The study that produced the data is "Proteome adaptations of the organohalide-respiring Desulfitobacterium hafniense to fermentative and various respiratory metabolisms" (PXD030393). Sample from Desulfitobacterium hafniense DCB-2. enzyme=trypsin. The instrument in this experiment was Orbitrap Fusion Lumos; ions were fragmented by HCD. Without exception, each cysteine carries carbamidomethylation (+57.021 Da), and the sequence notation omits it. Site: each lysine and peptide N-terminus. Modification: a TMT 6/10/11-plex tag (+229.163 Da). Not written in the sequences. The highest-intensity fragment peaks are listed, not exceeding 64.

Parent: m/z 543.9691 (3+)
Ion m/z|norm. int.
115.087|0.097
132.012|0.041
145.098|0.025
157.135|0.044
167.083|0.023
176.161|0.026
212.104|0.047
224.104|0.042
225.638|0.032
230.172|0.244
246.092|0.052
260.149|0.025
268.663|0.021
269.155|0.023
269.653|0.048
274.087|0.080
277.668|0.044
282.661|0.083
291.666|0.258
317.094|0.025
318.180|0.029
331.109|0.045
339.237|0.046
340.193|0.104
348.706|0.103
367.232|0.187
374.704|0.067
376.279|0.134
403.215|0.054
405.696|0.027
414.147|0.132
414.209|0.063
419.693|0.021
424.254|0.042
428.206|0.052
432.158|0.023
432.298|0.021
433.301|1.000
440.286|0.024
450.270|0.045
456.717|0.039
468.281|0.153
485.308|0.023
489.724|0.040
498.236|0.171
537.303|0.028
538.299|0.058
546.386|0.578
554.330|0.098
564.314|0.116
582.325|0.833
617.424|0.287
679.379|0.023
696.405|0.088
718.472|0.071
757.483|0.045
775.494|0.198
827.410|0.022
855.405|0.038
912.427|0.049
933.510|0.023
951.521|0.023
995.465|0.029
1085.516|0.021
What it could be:
  HTNP(+15.99)CGTALGK, 75%
  something else, 25%
Measured neutral mass: 1628.885 Da
Fragment assignments:
* 376.279 = y1+ +K
* 433.301 = y2+ +G
* 546.386 = y3+ +L
* 617.424 = y4+ +A
* 718.472 = y5+ +T
* 775.494 = y6+ +G
* 367.232 = b1+ +H
* 468.281 = b2+ +T
* 582.325 = b3+ +N
* 291.666 = b3++
* 855.405 = b5+ +P(+15.99)C
* 428.206 = b5++
* 912.427 = b6+ +G
* 456.717 = b6++
* 757.483 = y6-H2O+
* 450.270 = b2-H2O+
* 225.638 = b2-H2O++
* 564.314 = b3-H2O+
* 282.661 = b3-H2O++
* 419.693 = b5-NH3++
* 995.465 = b7-H2O+
* 498.236 = b7-H2O++
* 339.237 = a1+
* 440.286 = a2+
* 554.330 = a3+
* 827.410 = a5+
* 538.299 = precursor-NH3+++
* 246.092 = internal-P(+15.99)C-CO
* 274.087 = internal-P(+15.99)C
* 331.109 = internal-P(+15.99)CG
* 432.158 = internal-P(+15.99)CGT
* 230.172 = intact tag